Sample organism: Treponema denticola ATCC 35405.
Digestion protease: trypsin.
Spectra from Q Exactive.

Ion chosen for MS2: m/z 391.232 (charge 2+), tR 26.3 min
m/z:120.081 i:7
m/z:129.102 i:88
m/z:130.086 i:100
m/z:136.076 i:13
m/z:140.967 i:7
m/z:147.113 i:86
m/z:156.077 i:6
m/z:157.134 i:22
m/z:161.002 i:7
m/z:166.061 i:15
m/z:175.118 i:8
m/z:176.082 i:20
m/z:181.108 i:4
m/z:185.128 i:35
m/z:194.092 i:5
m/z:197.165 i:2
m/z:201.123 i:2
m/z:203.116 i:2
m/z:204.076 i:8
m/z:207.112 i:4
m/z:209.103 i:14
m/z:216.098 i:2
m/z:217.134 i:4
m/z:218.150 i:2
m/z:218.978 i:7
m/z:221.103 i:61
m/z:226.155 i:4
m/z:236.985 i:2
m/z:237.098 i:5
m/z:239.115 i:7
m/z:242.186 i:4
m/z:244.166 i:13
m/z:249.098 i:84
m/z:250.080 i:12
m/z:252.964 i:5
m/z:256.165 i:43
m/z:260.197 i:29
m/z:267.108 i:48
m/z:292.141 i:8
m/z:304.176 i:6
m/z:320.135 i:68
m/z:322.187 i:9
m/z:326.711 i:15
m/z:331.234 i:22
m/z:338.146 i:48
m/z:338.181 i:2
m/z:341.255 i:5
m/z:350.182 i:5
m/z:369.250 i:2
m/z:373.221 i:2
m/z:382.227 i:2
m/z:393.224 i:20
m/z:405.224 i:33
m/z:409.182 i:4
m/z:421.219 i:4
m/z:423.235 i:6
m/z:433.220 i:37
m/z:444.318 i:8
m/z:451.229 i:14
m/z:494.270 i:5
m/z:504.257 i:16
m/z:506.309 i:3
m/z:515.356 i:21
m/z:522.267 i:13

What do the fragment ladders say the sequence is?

The neutral mass of the precursor (m/z 391.232, 2+) is 780.449 Da.

y series, C-terminal end first, starting from the mass of water plus a proton (19.018):
y1 147.113: +128.095 = K
y2 260.197: +113.084 = L/I
y3 331.234: +71.037 = A
y4 444.318: +113.084 = L/I
y5 515.356: +71.038 = A
Subtracting the last y ion from MH+: 266.10 = a gap consistent with E + H

We read the b series from the N-terminus, starting from a proton (1.007):
b2 267.108: +266.101 = a gap consistent with E + H
b3 338.146: +71.038 = A
b4 451.229: +113.083 = L/I
b5 522.267: +71.038 = A
From the last b ion to the whole peptide (MH+, less water): 241.18 = a gap consistent with K + L/I

From these steps alone: [266.101 Da]ALALK. L is written for L/I.

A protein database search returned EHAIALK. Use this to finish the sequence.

The gap of 266.101 is EH, calculated 266.102.
Calculated mass 780.449 Da; observed 780.449 Da.

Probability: 99%
Annotated peaks: 129.10 = y1-18, 130.09 = y1-17, 147.11 = y1, 157.13 = internal AI-28, 181.11 = internal HA-28, 185.13 = internal AI, 209.10 = internal HA, 239.12 = a2, 242.19 = y2-18, 249.10 = b2-18, 256.17 = internal AIA, 260.20 = y2, 267.11 = b2, 320.14 = b3-18, 322.19 = internal HAI, 326.71 = y6^2, 331.23 = y3, 338.15 = b3, 369.25 = internal AIAL, 382.23 = parent-18^2, 393.22 = internal HAIA, 423.24 = a4, 433.22 = b4-18, 444.32 = y4, 451.23 = b4, 494.27 = a5, 504.26 = b5-18, 515.36 = y5, 522.27 = b5